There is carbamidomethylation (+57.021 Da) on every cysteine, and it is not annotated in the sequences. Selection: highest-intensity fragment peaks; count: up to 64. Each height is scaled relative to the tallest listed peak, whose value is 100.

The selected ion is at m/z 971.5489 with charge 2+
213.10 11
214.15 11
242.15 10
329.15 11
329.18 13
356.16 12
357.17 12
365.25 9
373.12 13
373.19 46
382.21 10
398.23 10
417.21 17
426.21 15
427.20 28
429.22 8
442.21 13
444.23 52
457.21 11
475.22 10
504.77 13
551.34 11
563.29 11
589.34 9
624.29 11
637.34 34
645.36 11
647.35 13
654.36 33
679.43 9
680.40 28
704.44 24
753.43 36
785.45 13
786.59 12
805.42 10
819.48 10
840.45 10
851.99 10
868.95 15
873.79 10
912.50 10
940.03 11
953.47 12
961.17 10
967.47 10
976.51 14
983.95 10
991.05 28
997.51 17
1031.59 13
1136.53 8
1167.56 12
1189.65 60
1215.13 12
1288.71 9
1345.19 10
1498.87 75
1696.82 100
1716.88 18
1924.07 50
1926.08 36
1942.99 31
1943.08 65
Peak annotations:
704.44	y6
1031.59	y9 +NVN
1189.65	y11 +SA
1288.71	y12 +V
1498.87	y14 +PI
785.45	y15^2+ +A
242.15	b2 +QI
373.19	b3 +M
444.23	b4 +A
654.36	b6 +PI
753.43	b7 +V
840.45	b8 +S
356.16	b3-NH3
426.21	b4-H2O
427.20	b4-NH3
637.34	b6-NH3
214.15	a2
382.21	int. VNPA
Best candidate: QIMAPIVSANVNPALLYK 90%
Mods: none
Mass error: +3.9 ppm
Intensity explained: 39%
Source protein: Pyridine nucleotide-disulfide oxidoreductase domain-containing protein 2 (CCNA_03221, A0A0H3CEC1)
Position in protein: 289-306
Taxon: Caulobacter vibrioides
Measured neutral mass: 1941.083 Da
Order not shown by the fragments: Q1-I2, P5-I6, N10-N12, P13-K18

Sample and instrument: The sample material stems from Caulobacter vibrioides NA1000. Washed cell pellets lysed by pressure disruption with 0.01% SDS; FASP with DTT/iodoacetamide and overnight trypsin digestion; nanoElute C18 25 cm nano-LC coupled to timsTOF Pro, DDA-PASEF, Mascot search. The sample: strain: NA1000; material: whole cells. Protease used: trypsin. Which instrument? timsTOF Pro.